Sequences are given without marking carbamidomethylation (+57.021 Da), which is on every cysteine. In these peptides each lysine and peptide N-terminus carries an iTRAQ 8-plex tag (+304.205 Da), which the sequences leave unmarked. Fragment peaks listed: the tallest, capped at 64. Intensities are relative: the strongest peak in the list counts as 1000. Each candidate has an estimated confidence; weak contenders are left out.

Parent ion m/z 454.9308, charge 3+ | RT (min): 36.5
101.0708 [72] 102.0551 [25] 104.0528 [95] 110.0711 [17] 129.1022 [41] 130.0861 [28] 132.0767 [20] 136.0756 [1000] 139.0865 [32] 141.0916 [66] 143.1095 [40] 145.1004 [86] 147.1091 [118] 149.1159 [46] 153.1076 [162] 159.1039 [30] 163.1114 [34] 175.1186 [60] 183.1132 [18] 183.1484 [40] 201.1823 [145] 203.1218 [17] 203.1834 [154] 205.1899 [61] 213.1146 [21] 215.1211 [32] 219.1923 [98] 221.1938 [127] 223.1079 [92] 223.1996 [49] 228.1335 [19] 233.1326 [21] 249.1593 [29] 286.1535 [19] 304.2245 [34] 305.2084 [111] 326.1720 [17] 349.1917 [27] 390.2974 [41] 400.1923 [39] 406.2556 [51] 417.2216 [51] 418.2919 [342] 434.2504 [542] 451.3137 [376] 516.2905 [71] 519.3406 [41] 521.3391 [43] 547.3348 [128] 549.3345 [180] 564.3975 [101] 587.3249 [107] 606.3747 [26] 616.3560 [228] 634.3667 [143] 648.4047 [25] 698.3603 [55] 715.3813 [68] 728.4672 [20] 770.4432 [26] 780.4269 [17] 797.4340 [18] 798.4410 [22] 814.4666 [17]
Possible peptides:
#1 LMVQAVNQR, probability 0.99
Molecular formula: C51[13C]7H103N18[15N]O16S
Theoretical neutral mass: 1361.7756 Da
Mass error: -3.7 ppm
Bonds covered: 7 of 8
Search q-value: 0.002
From protein: Palladin (PALLD, A0A452G6Q2)
Protein positions: 1052-1060
Measured neutral mass: 1361.771 Da
Assignments:
imm. Q 101.07
imm. M 104.05
y1 175.12
y2-NH3 286.15
a1 390.30
y3-NH3 400.19
y3 417.22
b1 418.29
y4 516.29
a2 521.34
b2 549.33
y5 587.32
b3 648.40
y6-NH3 698.36
y6 715.38
y7-NH3 797.43
y7 814.47

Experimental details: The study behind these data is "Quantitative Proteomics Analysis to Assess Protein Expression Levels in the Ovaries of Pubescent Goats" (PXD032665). Species of origin: Capra hircus. Sample conditions: strain: Anhui white goat; material: ovary; itraq mix: prepubertal and pubertal ovaries. Enzyme used for proteolysis: trypsin. Which instrument? Q Exactive HF.